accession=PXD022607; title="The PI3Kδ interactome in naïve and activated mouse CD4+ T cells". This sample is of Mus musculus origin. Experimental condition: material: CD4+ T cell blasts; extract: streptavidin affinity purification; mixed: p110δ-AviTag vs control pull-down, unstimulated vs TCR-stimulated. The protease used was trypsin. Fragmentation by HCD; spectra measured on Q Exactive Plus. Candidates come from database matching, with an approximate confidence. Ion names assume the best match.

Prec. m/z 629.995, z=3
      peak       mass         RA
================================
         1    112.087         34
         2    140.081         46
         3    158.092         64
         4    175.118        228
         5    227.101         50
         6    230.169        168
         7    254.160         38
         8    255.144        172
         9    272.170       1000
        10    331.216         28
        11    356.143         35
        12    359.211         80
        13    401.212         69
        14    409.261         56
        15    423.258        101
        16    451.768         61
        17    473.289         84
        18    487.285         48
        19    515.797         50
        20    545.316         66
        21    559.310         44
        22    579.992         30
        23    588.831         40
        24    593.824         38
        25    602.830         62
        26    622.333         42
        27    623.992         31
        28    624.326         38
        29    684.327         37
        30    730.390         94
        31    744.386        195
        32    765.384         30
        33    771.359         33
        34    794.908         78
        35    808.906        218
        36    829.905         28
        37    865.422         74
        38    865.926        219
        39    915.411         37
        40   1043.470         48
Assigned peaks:
175.12  y1
272.17  y2
401.21  y3
684.33  y6
771.36  y7
915.41  y9
1043.47  y11
765.38  y13 2+
359.21  b1
423.26  b3 2+
451.77  b4 2+
487.29  b5 2+
515.80  b6 2+
559.31  b7 2+
602.83  b8 2+
744.39  b11 2+
808.91  b12 2+
158.09  y1-NH3
254.16  y2-H2O
255.14  y2-NH3
593.82  b8-H2O 2+
622.33  b9-H2O 2+
331.22  a1
623.99  parent-H2O 3+
227.10  int. PE
356.14  int. PEE
112.09  immonium R-NH3
230.17  cleaved tag
624.33  parent-H2O 3+ isotope
Top candidate: [TMT6plex]-EK[TMT6plex]EGAGSSGPEEPR
Match confidence: 0.99
Other contenders: none
PTMs: a TMT 6/10/11-plex tag on the N-terminus and a TMT 6/10/11-plex tag on K2; Chemical formula: C73[13C]8H132N20[15N]2O29; Backbone bonds with an ion: 10 of 13; Precursor neutral mass: 1886.963 Da